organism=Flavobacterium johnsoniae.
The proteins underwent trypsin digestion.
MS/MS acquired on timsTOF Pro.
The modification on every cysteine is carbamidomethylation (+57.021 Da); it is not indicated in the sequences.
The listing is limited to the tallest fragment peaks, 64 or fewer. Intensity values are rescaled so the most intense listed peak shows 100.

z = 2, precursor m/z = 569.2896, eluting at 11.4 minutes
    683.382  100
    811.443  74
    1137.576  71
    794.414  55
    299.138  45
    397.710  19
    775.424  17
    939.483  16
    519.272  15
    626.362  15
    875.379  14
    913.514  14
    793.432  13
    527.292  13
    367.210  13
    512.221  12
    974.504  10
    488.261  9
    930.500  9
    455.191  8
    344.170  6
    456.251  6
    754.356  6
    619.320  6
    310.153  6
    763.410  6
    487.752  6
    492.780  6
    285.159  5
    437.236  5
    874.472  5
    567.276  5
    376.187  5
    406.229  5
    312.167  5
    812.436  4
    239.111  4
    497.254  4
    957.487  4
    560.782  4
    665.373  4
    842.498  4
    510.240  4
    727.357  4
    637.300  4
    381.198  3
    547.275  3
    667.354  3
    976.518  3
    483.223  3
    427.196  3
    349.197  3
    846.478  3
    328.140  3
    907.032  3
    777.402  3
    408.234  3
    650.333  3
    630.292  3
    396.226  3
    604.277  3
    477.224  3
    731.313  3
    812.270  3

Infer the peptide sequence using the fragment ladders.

At charge 2+, a precursor m/z of 569.2896 gives a neutral mass of 1136.565 Da.

y series | from C-terminus | start H2O + H+ (19.018):
y ion 456.251: +437.233 = an open gap
y ion 527.292: +71.041 = A
y ion 626.362: +99.070 = V
y ion 683.382: +57.020 = G
y ion 811.443: +128.061 = Q
y ion 974.504: +163.061 = Y
From the last y ion up to MH+: 163.07 = Y

b ions in order from the N-terminus, measured from a proton (1.007):
b ion 455.191: +454.184 = an open gap
b ion 512.221: +57.030 = G

Together the steps give YYQGVA<437.233>, with each open stretch written as its mass.

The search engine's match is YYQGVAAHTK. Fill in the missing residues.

AHTK weighs 437.239, for the gap of 437.233.
Total: 1136.561 Da calculated, 1136.565 Da from the precursor.

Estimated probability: 99%
Peak labels: 299.138 is a2, 310.153 is int. AHT, 367.210 is y3-18, 397.710 is y8-17(2+), 406.229 is y8(2+), 427.196 is a3, 455.191 is b3, 456.251 is y4, 487.752 is y9(2+), 512.221 is b4, 527.292 is y5, 560.782 is prec-17(2+), 626.362 is y6, 665.373 is y7-18, 683.382 is y7, 793.432 is y8-18, 794.414 is y8-17, 811.443 is y8, 957.487 is y9-17, 974.504 is y9